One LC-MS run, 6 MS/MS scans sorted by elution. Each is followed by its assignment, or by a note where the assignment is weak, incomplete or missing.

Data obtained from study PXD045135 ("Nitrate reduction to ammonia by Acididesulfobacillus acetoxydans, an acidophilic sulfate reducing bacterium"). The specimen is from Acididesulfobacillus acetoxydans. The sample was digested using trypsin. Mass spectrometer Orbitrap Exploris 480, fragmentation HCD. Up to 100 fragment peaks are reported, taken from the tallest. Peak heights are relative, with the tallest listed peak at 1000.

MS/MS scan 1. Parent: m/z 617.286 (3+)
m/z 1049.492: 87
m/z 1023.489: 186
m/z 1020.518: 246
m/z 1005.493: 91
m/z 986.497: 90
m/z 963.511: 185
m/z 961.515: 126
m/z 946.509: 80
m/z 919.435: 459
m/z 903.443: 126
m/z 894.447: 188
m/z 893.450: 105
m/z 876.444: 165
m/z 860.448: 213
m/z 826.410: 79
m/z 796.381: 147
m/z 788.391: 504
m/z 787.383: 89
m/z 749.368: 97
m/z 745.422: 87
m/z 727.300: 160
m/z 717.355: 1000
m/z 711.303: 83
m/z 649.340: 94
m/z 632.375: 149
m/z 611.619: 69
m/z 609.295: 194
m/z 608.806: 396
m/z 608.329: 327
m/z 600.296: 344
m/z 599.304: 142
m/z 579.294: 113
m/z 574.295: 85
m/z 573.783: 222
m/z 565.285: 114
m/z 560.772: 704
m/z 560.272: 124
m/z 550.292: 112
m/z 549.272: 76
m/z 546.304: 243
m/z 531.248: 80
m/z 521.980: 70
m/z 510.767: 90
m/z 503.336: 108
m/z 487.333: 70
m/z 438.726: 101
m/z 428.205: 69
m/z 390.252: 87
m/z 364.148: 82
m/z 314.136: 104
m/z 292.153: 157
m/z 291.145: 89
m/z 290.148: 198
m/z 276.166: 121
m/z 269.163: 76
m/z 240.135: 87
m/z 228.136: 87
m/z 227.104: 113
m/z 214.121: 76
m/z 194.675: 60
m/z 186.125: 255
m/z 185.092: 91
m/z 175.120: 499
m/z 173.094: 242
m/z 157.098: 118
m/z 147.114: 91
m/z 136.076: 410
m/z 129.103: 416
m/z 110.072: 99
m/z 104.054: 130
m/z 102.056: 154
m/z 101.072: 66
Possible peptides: no confident match
Precursor neutral mass: 1848.836 Da

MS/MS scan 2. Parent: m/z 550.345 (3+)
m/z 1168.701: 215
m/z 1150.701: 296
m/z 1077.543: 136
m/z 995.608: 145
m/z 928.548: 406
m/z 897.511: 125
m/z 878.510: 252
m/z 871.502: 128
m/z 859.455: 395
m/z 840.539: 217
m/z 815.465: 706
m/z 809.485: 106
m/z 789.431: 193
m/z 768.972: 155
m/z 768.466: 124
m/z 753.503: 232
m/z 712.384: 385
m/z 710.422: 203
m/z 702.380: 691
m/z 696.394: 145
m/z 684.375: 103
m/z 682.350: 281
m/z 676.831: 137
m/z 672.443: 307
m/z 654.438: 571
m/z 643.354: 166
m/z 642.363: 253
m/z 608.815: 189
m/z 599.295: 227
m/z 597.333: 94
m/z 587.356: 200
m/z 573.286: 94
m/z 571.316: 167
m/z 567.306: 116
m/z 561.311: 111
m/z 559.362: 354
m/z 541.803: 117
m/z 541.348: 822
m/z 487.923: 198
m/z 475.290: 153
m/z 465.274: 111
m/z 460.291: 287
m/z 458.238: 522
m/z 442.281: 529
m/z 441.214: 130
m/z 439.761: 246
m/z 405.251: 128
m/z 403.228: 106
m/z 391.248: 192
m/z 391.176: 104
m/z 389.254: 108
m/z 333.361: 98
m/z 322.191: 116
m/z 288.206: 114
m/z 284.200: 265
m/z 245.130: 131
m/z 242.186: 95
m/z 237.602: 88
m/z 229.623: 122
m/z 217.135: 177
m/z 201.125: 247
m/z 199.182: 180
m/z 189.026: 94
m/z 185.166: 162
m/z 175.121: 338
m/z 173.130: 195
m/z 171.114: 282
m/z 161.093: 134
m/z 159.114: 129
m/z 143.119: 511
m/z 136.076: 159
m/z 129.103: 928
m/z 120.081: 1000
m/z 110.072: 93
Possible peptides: unknown
Precursor neutral mass: 1648.013 Da

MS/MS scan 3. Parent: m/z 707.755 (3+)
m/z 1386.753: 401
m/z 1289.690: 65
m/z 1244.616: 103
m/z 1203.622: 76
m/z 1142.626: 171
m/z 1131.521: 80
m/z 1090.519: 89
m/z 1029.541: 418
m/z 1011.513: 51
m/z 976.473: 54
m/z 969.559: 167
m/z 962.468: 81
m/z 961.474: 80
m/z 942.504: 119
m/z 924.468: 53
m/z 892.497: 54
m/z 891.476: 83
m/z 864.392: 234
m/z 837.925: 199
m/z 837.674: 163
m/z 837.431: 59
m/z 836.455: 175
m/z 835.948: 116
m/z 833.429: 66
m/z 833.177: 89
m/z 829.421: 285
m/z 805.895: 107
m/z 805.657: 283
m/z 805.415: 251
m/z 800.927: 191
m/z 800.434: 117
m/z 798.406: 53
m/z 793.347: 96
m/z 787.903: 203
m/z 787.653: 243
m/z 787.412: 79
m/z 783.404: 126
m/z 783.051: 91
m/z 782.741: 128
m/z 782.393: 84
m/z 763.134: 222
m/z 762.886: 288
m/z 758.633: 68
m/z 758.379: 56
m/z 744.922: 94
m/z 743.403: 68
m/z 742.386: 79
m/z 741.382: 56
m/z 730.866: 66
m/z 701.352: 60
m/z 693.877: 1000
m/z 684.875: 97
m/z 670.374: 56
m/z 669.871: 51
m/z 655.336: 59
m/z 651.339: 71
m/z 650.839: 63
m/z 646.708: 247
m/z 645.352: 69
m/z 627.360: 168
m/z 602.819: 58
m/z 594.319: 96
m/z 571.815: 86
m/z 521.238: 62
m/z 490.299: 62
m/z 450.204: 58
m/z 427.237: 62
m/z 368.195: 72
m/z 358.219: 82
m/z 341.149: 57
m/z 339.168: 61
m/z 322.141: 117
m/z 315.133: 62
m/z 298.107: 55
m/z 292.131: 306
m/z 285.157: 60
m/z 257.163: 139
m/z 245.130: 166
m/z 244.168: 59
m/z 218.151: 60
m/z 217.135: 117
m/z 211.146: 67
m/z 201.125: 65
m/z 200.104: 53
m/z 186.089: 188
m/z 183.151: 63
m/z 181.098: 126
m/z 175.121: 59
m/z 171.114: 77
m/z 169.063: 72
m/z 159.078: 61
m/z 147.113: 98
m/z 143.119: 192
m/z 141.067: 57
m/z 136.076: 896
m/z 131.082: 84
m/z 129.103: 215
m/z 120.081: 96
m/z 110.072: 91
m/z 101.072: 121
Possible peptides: not identified
Precursor neutral mass: 2120.243 Da
Some peaks fit a peptide that may have been co-isolated: SAYQAGGVPFLSISDHTLTR, 3+, precursor 707.37. Ions: b2 159.078, y1 175.121, b3 322.141, y4 490.299, b5 521.238, y5 627.360, y6 742.386, y7 829.421, y8 942.504, y11 1289.690

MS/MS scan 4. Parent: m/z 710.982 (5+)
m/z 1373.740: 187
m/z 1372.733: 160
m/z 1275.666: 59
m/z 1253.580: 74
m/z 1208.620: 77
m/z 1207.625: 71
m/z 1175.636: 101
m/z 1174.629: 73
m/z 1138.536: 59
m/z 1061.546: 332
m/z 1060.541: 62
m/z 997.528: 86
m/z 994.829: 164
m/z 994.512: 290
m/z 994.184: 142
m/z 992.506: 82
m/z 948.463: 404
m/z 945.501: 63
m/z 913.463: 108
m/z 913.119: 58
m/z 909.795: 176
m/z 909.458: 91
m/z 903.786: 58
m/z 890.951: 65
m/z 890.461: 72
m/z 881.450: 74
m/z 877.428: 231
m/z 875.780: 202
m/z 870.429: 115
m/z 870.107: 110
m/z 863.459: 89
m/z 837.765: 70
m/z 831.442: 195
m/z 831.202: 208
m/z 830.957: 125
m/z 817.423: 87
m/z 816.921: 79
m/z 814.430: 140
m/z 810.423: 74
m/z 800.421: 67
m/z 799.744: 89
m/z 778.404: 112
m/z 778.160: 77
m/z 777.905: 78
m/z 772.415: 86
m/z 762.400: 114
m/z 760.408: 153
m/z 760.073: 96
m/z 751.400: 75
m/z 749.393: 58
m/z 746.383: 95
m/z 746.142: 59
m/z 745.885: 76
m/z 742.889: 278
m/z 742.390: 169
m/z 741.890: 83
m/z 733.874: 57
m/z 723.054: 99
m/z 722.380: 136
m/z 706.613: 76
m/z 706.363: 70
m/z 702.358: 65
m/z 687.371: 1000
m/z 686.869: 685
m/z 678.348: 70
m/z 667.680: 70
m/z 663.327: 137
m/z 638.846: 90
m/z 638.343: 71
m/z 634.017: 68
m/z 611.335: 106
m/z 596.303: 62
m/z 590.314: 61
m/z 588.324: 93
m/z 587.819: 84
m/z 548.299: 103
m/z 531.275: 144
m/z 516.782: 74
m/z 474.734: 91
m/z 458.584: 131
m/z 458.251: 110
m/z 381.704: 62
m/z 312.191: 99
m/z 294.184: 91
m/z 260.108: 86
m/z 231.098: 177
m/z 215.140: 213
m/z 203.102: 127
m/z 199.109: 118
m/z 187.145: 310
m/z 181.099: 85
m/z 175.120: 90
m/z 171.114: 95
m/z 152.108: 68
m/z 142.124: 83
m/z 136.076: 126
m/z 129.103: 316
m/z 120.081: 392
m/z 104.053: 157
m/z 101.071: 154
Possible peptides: not identified
Precursor neutral mass: 3549.874 Da
Some peaks fit a peptide that may have been co-isolated: LTNNGLDKGFFMQPTILADVDNKMR, 4+, precursor 710.36. Ions: y1 175.120, b2 215.140, y4 548.299, y5 663.327, y8 948.463, b10 1060.541, y9 1061.546, y10 1174.629, y11 1275.666, y12 1372.733

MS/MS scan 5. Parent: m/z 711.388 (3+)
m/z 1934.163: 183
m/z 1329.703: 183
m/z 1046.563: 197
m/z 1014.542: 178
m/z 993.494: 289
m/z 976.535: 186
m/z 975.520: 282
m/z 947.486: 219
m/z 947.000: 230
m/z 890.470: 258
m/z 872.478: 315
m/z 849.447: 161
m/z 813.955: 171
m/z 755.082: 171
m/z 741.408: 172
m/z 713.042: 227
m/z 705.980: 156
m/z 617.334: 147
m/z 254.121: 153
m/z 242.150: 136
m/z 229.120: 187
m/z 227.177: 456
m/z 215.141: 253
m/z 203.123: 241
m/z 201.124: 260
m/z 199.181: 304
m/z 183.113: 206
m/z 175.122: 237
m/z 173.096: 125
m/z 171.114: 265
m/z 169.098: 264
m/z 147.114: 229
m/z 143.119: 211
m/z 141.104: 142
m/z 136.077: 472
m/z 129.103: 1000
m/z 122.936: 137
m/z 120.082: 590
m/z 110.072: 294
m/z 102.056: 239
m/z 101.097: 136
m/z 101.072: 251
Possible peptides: unassigned
Precursor neutral mass: 2131.142 Da

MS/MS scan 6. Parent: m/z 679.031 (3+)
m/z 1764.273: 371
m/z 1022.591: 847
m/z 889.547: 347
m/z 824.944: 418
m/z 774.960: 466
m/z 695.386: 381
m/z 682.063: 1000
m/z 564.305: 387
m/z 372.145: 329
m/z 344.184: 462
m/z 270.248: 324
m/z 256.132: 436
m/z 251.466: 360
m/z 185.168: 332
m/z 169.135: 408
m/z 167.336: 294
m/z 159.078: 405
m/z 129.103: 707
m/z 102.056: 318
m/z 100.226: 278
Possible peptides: unassigned
Precursor neutral mass: 2034.071 Da